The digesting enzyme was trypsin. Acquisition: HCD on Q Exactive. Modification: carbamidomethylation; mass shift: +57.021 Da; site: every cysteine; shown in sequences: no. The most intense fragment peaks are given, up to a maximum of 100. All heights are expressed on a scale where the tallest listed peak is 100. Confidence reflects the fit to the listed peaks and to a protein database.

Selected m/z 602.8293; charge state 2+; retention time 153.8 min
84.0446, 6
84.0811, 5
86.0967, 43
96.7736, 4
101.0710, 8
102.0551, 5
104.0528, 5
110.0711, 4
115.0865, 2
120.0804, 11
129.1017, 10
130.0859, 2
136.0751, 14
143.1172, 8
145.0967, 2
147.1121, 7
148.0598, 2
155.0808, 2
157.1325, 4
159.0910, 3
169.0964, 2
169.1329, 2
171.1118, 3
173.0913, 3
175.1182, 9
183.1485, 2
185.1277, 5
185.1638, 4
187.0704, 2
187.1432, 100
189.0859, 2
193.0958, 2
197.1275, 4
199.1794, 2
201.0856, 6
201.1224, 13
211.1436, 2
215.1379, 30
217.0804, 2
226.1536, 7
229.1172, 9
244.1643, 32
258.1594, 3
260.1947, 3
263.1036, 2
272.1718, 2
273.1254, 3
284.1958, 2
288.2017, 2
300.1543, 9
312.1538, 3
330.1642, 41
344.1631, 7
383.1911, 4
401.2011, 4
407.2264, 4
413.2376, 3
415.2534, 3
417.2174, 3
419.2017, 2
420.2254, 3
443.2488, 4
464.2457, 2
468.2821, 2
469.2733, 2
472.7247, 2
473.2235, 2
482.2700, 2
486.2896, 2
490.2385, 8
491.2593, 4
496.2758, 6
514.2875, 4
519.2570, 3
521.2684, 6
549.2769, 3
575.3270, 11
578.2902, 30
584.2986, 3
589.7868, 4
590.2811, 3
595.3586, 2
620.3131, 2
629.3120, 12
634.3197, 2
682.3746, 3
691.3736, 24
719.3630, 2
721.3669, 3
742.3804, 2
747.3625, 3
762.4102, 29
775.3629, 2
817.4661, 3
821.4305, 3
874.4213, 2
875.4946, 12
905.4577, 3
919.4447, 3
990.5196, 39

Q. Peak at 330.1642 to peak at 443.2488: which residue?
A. Gap: 113.0846 | Match: leucine or isoleucine (L/I) | Residue mass: 113.0841

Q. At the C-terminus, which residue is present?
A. K (lysine).

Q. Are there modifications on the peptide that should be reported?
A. No modification to report.

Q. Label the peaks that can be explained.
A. 147.11: y1, 244.16: y2, 407.23: y3, 464.25: y4, 521.27: y5, 578.29: y6, 691.37: y7, 762.41: y8, 875.49: y9, 990.52: y10, 215.14: b2, 330.16: b3, 443.25: b4, 514.29: b5, 129.10: y1-H2O, 130.09: y1-NH3, 226.15: y2-H2O, 197.13: b2-H2O, 312.15: b3-H2O, 496.28: b5-H2O, 187.14: a2, 415.25: a4, 486.29: a5, 143.12: int(LG-CO), 157.13: int(LA-CO), 171.11: int(LG), 185.13: int(LA), 201.12: int(LD-CO), 229.12: int(LD), 300.15: int(DLA), 413.24: int(LDLA), 84.08: K-NH3 immonium, 86.10: L/I immonium, 136.08: Y immonium

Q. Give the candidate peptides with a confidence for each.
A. TLDLALGGGYPK, probability 99%